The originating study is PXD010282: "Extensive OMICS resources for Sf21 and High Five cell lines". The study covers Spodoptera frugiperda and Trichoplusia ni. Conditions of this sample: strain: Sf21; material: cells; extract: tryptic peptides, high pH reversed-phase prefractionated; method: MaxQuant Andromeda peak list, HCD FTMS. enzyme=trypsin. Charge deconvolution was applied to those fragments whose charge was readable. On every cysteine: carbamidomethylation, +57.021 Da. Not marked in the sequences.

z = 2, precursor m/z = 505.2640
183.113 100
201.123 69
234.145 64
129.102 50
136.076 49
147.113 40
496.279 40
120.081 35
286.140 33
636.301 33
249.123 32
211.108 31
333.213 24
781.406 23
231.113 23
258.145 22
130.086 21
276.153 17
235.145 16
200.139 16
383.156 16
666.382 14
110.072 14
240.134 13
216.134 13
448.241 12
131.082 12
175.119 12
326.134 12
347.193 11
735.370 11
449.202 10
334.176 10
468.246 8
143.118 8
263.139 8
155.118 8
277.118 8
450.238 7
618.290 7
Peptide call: EVDGIYVSK (confidence 0.99)
Formula: C45H72N10O16; Theoretical neutral mass: 1008.5128 Da; Mass error: +0.7 ppm; Matched intensity: 57%; Cleavages seen: 6 of 8; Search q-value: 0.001; Organism: Spodoptera frugiperda
Fragment ions: a2 = 201.12; y2 = 234.15; y1-H2O = 129.10; imm(Y) = 136.08; y1 = 147.11; y4 = 496.28; int. DGI = 286.14; b2-H2O = 211.11; y3 = 333.21; y7 = 781.41; y1-NH3 = 130.09; int. YV-CO = 235.15; b4-H2O = 383.16; y6 = 666.38; y2-H2O = 216.13; b3-H2O = 326.13; int. DGIY = 449.20; int. GIY = 334.18; int. YV = 263.14